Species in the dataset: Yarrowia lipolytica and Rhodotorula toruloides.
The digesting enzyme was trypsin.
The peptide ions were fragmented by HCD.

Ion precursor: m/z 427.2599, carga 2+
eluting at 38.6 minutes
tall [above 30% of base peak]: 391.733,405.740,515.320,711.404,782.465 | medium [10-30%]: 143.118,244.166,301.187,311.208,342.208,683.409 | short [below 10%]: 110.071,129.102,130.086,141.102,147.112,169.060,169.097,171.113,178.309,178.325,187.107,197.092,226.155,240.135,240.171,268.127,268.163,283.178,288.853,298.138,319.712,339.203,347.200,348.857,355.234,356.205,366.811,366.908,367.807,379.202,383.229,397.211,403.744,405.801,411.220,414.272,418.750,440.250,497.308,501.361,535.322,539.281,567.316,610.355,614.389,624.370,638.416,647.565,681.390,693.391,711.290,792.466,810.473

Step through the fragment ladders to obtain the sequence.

The neutral mass of the precursor (m/z 427.2599, 2+) is 852.505 Da.

The y series goes from the C-terminus, and its starting value is water plus a proton (19.018):
y1 147.112: +128.094 = K
y2 244.166: +97.054 = P
y3 301.187: +57.021 = G
y4 414.272: +113.085 = L/I
y5 515.320: +101.048 = T
y6 614.389: +99.069 = V
y7 683.409: +69.020 = S(-18.01)
Mass difference, last y ion to MH+: 170.10 = maybe A + V, or G + L/I; order not shown

With a proton (1.007) as the starting point, the b ladder from the N-terminus reads:
b2 171.113: +170.106 = maybe A + V, or G + L/I; order not shown
b3 240.135: +69.022 = S(-18.01)
b4 339.203: +99.068 = V
b5 440.250: +101.047 = T
b7 610.355: +170.105 = maybe A + V, or G + L/I; order not shown
Going from the last b ion to the whole peptide (MH+ minus water): 225.15 = maybe K + P; order not shown

Partial sequence: {170.106}S[Dehydrated]VTLGPK. L is written for L/I.

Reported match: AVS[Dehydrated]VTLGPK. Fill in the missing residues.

AV accounts for the 170.106 gap (calc. 170.106).
Peptide mass: 852.507 Da (calculated).

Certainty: high
Annotated peaks:
129.102  y1-H2O
130.086  y1-NH3
141.102  internal-VS[Dehydrated]-CO
143.118  a2
147.112  y1
169.097  internal-VS[Dehydrated]
171.113  b2
226.155  y2-H2O
240.135  b3
244.166  y2
283.178  y3-H2O
301.187  y3
311.208  a4
339.203  b4
342.208  y7²⁺
383.229  y8-NH3²⁺
414.272  y4
418.750  p-NH3²⁺
440.250  b5
497.308  y5-H2O
515.320  y5
535.322  b6-H2O
610.355  b7
614.389  y6
683.409  y7